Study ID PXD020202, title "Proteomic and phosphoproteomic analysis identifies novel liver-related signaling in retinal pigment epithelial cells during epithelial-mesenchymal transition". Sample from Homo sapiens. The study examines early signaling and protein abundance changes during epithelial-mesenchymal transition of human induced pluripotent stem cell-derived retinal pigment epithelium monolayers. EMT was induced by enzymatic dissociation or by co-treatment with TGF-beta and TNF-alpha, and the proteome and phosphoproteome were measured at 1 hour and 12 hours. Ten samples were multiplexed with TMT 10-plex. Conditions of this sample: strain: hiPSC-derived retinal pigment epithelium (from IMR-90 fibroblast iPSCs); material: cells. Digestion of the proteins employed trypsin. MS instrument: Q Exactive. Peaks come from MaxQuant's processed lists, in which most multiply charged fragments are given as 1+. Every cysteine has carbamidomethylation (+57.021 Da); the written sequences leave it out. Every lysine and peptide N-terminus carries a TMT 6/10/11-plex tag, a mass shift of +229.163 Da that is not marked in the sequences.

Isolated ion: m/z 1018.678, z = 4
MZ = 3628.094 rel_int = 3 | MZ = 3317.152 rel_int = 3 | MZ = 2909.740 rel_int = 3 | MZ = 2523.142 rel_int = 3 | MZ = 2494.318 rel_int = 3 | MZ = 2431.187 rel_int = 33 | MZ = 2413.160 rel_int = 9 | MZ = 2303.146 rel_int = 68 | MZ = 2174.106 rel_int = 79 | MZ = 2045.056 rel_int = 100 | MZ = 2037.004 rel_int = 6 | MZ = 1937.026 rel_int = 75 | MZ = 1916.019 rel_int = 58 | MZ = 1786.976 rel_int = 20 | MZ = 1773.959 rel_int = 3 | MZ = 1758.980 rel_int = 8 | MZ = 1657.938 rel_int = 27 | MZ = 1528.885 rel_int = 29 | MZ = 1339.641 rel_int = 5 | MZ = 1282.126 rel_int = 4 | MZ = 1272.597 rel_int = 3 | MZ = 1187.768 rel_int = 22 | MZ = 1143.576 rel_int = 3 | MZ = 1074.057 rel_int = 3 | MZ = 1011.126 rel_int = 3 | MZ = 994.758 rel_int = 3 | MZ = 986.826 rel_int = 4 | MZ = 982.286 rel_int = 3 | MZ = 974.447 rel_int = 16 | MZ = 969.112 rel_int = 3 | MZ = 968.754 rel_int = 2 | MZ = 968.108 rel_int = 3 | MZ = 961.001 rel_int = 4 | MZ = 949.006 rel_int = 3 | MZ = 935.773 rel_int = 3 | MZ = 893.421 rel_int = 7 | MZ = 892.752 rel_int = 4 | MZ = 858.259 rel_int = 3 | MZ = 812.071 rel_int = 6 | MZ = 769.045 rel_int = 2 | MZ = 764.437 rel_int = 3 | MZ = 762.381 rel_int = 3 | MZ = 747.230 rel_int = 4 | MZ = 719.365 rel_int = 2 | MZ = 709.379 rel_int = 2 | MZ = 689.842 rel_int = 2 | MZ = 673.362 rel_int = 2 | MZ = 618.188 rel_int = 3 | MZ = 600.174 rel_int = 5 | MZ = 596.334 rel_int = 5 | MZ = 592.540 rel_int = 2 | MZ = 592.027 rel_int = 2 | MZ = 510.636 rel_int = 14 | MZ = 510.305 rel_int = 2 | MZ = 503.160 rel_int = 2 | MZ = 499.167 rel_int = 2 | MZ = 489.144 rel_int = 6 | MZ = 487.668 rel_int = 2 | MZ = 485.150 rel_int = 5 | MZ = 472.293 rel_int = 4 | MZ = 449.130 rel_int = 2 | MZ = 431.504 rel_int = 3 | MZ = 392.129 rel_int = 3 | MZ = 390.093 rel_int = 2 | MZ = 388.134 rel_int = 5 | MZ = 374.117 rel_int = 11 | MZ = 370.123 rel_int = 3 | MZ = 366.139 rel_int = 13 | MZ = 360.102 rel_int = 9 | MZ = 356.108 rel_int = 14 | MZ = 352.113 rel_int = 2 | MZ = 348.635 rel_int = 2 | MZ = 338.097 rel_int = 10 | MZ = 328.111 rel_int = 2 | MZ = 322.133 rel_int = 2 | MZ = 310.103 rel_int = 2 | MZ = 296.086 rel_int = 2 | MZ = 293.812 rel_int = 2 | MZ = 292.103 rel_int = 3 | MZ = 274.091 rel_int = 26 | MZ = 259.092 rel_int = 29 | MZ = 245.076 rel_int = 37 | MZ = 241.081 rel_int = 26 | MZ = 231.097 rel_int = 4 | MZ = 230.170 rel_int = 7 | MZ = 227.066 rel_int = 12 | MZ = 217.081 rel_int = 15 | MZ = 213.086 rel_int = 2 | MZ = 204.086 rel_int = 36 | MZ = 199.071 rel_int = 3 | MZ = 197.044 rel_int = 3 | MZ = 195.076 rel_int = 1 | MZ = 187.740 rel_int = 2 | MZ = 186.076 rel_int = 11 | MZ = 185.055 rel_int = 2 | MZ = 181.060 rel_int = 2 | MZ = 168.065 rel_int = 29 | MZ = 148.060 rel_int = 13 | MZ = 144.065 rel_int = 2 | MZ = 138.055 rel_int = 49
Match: KKNEPEDEEEEEEEEDEDEEEEDEDEE
Confidence in the match: very likely, 90%
Molecular formula: C155[13C]12H250N33[15N]3O81
Share of listed intensity explained: 53%
Bonds covered: 12 of 26
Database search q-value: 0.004
Protein match: High mobility group protein B2 (HMGB2, P26583)
Protein positions: 183-209
Protein's organism: Homo sapiens
Peak assignments: 148.060 y1, 217.081 int. ED-CO, 227.066 int. ED-H2O, 230.170 intact tag, 245.076 int. ED, 259.092 y2-H2O, 360.102 int. DED, 370.123 int. EEE-H2O, 374.117 y3-H2O, 388.134 int. EEE, 392.129 y3, 489.144 int. EDED, 503.160 y4-H2O, 510.305 b7+++, 596.334 b9+++, 618.188 y5-H2O, 747.230 y6-H2O, 892.752 b16+++, 935.773 b17+++, 1143.576 b13-NH3++, 1187.768 b4, 1272.597 b15-NH3++, 1528.885 b7, 1657.938 b8, 1758.980 a9, 1786.976 b9, 1916.019 b10, 2045.056 b11, 2174.106 b12, 2303.146 b13